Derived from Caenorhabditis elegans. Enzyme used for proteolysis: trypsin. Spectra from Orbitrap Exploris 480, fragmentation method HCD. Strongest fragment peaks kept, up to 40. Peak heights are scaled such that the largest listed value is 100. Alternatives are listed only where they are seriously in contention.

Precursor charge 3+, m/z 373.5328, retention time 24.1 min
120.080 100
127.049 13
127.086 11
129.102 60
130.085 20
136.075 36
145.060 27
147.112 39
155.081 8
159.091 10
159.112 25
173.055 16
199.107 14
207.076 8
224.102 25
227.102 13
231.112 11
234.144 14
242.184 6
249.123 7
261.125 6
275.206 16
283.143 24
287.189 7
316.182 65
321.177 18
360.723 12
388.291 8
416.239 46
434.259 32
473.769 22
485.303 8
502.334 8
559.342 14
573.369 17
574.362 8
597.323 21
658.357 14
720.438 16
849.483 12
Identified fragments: 147.11 y1 +K | 275.21 y2 +K | 388.29 y3 +L | 502.33 y4 +N | 573.37 y5 +A | 287.19 y5^2+ | 720.44 y6 +F | 360.72 y6^2+ | 849.48 y7 +E | 473.77 y8^2+ +P | 316.18 y8^3+ | 173.06 b2 +DG | 129.10 y1-18 | 130.09 y1-17 | 485.30 y4-17 | 416.24 y7-18^2+ | 145.06 a2 | 127.09 GP-28 internal | 155.08 GP internal | 199.11 PE-28 internal | 227.10 PE internal | 242.18 LK internal | 120.08 immonium F
Peptide candidates:
- DGPEFANLKK: 99%
Chemical formula: C50H79N13O16
Precursor mass error: -0.2 ppm
Matched intensity: 66%
From protein: Endoplasmic reticulum resident protein 44.2 (erp-44.2, Q17688)
Precursor neutral mass: 1117.577 Da